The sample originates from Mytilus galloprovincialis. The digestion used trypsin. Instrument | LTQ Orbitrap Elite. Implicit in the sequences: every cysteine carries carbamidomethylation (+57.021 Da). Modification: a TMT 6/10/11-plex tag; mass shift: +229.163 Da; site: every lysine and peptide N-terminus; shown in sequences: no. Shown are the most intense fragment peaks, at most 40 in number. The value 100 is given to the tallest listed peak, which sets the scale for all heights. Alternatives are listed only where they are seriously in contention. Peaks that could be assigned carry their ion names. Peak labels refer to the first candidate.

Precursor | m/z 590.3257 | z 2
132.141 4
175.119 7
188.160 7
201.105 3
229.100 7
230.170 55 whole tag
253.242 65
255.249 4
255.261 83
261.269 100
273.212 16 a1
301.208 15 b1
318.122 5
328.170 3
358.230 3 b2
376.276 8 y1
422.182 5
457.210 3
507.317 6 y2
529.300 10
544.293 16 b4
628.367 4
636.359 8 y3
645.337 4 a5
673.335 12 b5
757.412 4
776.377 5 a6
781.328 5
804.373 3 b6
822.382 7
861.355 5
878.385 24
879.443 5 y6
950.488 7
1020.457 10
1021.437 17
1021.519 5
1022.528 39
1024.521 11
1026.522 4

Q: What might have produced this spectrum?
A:
- AGADEMK [99%]